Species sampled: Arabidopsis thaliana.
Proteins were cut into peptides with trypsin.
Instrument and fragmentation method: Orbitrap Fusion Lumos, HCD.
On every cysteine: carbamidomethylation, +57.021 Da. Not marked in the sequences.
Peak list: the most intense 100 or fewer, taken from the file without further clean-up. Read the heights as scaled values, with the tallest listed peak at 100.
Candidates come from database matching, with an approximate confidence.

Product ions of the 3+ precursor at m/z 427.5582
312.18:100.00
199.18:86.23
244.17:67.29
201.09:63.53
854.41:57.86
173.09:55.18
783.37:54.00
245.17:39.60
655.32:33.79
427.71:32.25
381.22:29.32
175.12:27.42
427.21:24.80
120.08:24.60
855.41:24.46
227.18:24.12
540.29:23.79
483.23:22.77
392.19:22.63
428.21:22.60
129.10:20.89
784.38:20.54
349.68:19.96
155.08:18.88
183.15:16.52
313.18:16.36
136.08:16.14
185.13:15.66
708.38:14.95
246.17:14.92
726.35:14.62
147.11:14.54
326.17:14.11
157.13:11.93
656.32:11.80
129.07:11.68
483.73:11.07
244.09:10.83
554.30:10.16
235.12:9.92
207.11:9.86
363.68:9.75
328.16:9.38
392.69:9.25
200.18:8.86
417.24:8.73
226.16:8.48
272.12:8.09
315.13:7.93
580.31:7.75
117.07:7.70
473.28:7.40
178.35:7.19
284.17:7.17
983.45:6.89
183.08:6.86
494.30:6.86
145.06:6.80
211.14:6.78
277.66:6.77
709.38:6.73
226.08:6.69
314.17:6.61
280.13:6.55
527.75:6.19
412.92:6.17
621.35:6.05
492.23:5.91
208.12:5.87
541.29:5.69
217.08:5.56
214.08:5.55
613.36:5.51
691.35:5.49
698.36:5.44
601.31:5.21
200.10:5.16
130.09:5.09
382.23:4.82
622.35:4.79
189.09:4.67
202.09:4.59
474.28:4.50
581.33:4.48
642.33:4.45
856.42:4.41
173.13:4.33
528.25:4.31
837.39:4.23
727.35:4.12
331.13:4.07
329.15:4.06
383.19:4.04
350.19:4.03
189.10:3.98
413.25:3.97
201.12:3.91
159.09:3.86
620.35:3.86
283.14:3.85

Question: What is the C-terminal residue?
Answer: Arginine (R)

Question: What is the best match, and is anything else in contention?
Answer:
#1 LLAEAGADLDHR: 0.99

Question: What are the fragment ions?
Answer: [(312.18, "y(2)"), (199.18, "a(2)"), (201.09, "internal AE"), (854.41, "y(8)"), (173.09, "internal AE-CO"), (783.37, "y(7)"), (655.32, "y(5)"), (175.12, "y(1)"), (855.41, "y(8) isotope"), (227.18, "b(2)"), (540.29, "y(4)"), (483.23, "y(9)-H2O++"), (392.19, "y(7)++"), (784.38, "y(7) isotope"), (313.18, "y(2) isotope"), (185.13, "internal LA"), (726.35, "y(6)"), (157.13, "internal LA-CO"), (656.32, "y(5) isotope"), (129.07, "internal AG"), (483.73, "y(9)-H2O++ isotope"), (244.09, "internal GAD"), (363.68, "y(6)++"), (328.16, "y(5)++"), (392.69, "y(7)++ isotope"), (200.18, "a(2) isotope"), (272.12, "internal AEA"), (315.13, "internal AGAD"), (983.45, "y(9)"), (183.08, "internal AE-H2O"), (314.17, "internal LAE"), (527.75, "y(10)++"), (492.23, "y(9)++"), (541.29, "y(4) isotope"), (200.10, "internal AGA"), (202.09, "internal AE isotope"), (856.42, "y(8) 2nd isotope"), (528.25, "y(10)++ isotope"), (837.39, "y(8)-NH3"), (727.35, "y(6) isotope"), (329.15, "internal AEAG")]

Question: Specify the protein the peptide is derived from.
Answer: Signal recognition particle 43 kDa protein, chloroplastic (CAO, O22265), residues 178 to 189; the same sequence is also encoded elsewhere (other genes: 3).

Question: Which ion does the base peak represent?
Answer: The identity of the m/z 312.18 peak is y(2): the last 2 residues (HR), charge 1+.

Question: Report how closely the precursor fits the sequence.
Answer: A theoretical m/z of 427.5580 puts the error at +0.6 ppm.

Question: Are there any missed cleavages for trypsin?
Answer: There are none.